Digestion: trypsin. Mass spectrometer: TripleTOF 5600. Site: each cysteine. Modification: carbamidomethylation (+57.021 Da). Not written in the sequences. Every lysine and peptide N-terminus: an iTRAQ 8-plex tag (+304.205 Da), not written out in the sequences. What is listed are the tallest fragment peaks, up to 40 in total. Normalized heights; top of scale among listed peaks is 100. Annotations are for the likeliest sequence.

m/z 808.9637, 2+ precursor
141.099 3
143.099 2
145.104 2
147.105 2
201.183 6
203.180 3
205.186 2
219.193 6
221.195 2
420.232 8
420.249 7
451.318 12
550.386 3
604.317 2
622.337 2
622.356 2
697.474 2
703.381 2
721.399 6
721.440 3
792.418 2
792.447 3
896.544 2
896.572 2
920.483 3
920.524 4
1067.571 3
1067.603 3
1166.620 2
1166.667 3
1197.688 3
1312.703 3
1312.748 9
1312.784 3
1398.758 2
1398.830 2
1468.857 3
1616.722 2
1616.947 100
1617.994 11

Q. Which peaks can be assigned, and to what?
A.
| m/z | ion |
|---|---|
| 451.318 | y1 +K |
| 550.386 | y2 +V |
| 896.544 | y5 +AQF |
| 420.232 | b1 +D |
| 622.337 | b3 +TT |
| 721.399 | b4 +V |
| 792.447 | b5 +A |
| 920.483 | b6 +Q |
| 1067.571 | b7 +F |
| 1166.620 | b8 +V |
| 604.317 | b3-H2O |
| 703.381 | b4-H2O |
| 1616.947 | p |

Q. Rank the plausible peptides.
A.
#1 DTTVAQFVK [99%]

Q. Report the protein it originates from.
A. RRM domain-containing protein (Ahy_B05g074493, A0A444YZC7), residues 2284 to 2292.

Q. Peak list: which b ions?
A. b1, b3, b4, b5, b6, b7 and b8.

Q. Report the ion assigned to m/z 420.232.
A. Identity of m/z 420.232: b1 - the first residue (D), charge 1+.